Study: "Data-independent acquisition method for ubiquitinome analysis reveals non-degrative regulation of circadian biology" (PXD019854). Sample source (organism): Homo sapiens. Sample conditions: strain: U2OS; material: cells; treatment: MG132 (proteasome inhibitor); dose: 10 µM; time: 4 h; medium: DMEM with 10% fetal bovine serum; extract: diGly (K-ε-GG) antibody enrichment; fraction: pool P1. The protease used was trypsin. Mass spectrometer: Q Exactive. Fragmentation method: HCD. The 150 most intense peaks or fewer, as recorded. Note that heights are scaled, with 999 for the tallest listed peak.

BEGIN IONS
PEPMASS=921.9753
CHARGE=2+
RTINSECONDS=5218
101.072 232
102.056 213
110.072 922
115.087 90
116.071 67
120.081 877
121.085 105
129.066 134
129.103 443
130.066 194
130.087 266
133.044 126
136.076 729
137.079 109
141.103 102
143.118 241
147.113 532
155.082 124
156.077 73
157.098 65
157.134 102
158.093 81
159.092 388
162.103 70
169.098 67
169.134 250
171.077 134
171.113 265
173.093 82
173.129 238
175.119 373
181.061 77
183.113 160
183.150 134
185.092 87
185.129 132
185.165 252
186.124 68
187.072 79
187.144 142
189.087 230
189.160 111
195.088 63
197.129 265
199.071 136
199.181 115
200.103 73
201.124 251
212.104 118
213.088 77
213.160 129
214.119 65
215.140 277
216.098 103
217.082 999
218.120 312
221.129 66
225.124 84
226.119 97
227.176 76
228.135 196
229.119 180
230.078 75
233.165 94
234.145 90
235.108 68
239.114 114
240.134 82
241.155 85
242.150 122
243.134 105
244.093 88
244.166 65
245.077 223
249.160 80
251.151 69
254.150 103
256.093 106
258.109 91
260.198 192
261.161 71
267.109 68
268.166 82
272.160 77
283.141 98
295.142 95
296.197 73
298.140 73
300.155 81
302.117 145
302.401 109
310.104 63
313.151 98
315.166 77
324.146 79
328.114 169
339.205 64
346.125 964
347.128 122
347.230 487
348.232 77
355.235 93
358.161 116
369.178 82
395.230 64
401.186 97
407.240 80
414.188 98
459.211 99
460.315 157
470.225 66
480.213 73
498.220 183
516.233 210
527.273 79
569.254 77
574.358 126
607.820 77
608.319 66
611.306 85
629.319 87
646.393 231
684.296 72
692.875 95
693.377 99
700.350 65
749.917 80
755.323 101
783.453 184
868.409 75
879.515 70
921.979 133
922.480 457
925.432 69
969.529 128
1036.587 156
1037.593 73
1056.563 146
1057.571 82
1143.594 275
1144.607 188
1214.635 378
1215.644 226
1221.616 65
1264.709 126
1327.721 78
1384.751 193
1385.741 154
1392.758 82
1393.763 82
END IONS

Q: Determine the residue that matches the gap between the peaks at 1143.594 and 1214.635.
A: The gap comes to 71.041. The residue that fits is alanine (A), residue mass 71.037.

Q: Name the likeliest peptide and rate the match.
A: TDELGLASSWHWISLK, 99%

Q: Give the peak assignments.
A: y1 at 147.11, y2 at 260.20, y3 at 347.23, y4 at 460.32, y5 at 646.39, y6 at 783.45, y7 at 969.53, y8 at 1056.56, y9 at 1143.59, y10 at 1214.64, y10(2+) at 607.82, y11 at 1327.72, y12 at 1384.75, y12(2+) at 692.88, b2 at 217.08, b3 at 346.13, b4 at 459.21, b5 at 516.23, b6 at 629.32, b7 at 700.35, y1-H2O at 129.10, y1-NH3 at 130.09, b2-H2O at 199.07, b3-H2O at 328.11, b5-H2O at 498.22, b6-H2O at 611.31, a2 at 189.09, prec(2+) at 921.98, int GLA at 242.15, int LAS-H2O at 254.15, int LAS at 272.16, int ELG at 300.16, int LGLA at 355.24, int DEL at 358.16, E immonium at 102.06, H immonium at 110.07, W immonium at 159.09, b3 13C at 347.13, y3 13C at 348.23, y10(2+) 13C at 608.32, y12(2+) 13C at 693.38, y8 13C at 1057.57, y9 13C at 1144.61, y10 13C at 1215.64

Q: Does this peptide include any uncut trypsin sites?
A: Zero.